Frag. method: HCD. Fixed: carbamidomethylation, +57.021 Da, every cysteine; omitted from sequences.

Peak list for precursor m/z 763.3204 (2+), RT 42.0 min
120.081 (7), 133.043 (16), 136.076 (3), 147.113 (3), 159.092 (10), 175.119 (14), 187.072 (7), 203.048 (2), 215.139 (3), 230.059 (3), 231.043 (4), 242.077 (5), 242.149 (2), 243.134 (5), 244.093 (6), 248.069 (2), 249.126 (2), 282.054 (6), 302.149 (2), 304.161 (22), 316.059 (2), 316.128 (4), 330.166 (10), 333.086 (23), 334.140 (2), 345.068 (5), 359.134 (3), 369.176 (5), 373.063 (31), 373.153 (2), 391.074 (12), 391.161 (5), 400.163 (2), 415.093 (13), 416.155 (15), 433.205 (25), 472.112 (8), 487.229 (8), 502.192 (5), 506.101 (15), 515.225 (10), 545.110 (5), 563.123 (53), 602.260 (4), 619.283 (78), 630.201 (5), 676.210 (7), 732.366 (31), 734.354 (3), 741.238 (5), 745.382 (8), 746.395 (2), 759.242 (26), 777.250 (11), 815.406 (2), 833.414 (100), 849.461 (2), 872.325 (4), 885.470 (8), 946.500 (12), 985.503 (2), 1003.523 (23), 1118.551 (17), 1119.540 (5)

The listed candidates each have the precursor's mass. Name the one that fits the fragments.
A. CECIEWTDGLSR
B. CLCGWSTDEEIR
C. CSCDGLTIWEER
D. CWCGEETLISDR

C, which is CSCDGLTIWEER. b and y ions matched in the spectrum: 1 for A, 1 for B, 10 for C and 1 for D.

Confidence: 0.99
Fragment ions:
133.043 → a_1
159.092 → Imm-W
175.119 → y_1
215.139 → internal LT
230.059 → b_2-H2O
248.069 → b_2
304.161 → y_2
316.128 → internal WE
333.086 → internal CDG
433.205 → y_3
602.260 → y_4-NH3
619.283 → y_4
732.366 → y_5
815.406 → y_6-H2O
833.414 → y_6
946.500 → y_7
985.503 → y_8-H2O
1003.523 → y_8
1118.551 → y_9